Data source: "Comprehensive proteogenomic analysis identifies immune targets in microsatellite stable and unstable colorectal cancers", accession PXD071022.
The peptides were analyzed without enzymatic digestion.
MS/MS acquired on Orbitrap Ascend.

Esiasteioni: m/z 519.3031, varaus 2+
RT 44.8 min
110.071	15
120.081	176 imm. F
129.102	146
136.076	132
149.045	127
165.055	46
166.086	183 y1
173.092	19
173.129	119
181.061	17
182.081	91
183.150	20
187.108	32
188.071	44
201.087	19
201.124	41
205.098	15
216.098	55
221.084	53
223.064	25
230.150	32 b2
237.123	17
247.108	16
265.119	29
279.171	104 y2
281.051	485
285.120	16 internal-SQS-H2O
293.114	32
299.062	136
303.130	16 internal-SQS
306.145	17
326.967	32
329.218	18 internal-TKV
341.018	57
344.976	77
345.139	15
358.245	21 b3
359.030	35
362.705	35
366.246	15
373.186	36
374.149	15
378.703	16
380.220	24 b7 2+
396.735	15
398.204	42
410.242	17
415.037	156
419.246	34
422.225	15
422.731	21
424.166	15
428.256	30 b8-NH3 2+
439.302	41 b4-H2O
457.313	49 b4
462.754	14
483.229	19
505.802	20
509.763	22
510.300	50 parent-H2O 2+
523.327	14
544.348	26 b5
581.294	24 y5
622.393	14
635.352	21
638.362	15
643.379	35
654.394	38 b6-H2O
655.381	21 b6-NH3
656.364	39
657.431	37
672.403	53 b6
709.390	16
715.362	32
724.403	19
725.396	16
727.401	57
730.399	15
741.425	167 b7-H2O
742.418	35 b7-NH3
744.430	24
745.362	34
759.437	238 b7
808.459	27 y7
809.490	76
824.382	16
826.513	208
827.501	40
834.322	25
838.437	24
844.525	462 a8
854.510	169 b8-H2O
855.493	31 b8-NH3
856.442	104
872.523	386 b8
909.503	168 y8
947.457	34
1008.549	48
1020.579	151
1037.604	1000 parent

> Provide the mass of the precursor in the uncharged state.
1036.592 Da, from (m/z − 1.00728) × 2.

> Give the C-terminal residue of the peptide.
That is phenylalanine (F).

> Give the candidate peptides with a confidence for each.
KTKVSQSLF
ID confidence: confident
Competing matches: nothing close

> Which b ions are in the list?
b2, b3, b4, b5, b6, b7 and b8.

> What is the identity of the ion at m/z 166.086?
Peak at m/z 166.086, assigned y1: the last residue (F), charge 1+.